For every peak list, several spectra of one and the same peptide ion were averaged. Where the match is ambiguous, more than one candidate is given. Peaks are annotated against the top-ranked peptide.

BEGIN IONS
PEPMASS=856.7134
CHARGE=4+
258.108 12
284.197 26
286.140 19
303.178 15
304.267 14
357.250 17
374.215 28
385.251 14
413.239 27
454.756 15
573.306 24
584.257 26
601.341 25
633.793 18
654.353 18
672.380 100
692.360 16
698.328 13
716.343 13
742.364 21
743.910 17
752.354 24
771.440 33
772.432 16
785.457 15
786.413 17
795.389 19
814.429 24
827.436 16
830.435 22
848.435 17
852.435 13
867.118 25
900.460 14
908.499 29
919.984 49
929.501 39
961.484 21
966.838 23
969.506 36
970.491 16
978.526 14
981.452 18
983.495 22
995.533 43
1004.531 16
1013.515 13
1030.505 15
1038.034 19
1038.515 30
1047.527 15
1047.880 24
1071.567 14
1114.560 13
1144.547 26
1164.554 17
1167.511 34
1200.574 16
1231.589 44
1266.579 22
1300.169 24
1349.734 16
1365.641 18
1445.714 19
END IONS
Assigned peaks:
573.306: y5+
672.380: y6+ +V
771.440: y7+ +V
908.499: y8+ +H
454.756: y8++
995.533: y9+ +S
919.984: y17++
969.506: y18++ +V
1038.034: y19++ +H
692.360: y19+++
1300.169: y23++
867.118: y23+++
966.838: y26+++ +NGK
1004.531: y27+++ +L
284.197: b3+ +GLL
413.239: b4+ +E
1349.734: b12+
743.910: b13++ +H
978.526: b18++
258.108: int ADA
286.140: int VAD
772.432: y7+ M+1
Leading candidate: GLLELNGKPLWQHVADALMTQLSHVVVNANR (90%)
Theoretical neutral mass: 3422.8245 Da | Matched intensity: 42% | Bond coverage: 13 of 30 | Species: Escherichia coli | Residues the ladder does not order: G1-L3, N6-K8, P9-Q12, A15-L18, M19-L22, V27-R31

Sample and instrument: Sample from Escherichia coli. How were the ions fragmented? By HCD.